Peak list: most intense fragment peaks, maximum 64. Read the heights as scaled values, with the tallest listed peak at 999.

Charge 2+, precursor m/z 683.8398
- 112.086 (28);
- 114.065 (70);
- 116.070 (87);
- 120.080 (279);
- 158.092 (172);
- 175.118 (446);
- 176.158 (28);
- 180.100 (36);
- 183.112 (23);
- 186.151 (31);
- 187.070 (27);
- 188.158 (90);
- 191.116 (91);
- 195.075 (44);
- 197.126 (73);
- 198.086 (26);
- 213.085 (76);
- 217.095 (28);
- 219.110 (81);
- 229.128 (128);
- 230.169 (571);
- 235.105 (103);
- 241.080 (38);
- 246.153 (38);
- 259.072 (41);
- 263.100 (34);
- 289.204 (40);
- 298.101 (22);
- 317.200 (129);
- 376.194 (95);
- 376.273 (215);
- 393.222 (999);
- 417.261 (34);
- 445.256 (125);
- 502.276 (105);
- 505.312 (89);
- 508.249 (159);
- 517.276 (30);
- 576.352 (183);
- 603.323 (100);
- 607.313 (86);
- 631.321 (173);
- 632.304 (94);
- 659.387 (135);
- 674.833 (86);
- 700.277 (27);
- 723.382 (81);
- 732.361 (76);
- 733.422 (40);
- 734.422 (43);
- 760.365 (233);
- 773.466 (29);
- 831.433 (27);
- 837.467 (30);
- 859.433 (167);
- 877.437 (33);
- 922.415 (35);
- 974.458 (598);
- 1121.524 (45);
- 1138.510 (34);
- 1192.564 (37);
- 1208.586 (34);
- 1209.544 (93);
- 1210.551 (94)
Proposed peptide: [+229.1629]-SQGEEVDFAR
How sure: secure
Alternative assignments: none
Mods: a TMT 6/10/11-plex tag on the N-terminus
Chemical formula: C55[13C]4H92N15[15N]O21
Precursor error: -5.6 ppm
Cleavages seen: 9 of 9
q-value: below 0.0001
Residues the ladder does not order: none
Peak identities: [(393.222, "y(3)"), (974.458, "b(7)"), (230.169, "tag ion"), (175.118, "y(1)"), (120.080, "immonium F"), (760.365, "b(5)"), (631.321, "b(4)"), (158.092, "y(1)-17"), (859.433, "b(6)"), (508.249, "y(4)"), (317.200, "b(1)"), (229.128, "y(2)-17"), (445.256, "b(2)"), (502.276, "b(3)"), (235.105, "DF-28 internal"), (603.323, "a(4)"), (376.194, "y(3)-17"), (191.116, "FA-28 internal"), (607.313, "y(5)"), (674.833, "p-18^2"), (219.110, "FA internal"), (1121.524, "b(8)"), (289.204, "a(1)"), (246.153, "y(2)"), (1192.564, "b(9)"), (922.415, "y(8)"), (417.261, "a(2)"), (263.100, "DF internal"), (112.086, "immonium R-17"), (831.433, "a(6)"), (187.070, "GE internal")]

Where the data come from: Organisms in this study: Mus musculus and Rattus norvegicus. Enzyme: trypsin. Measurements were performed with Q Exactive HF as the instrument.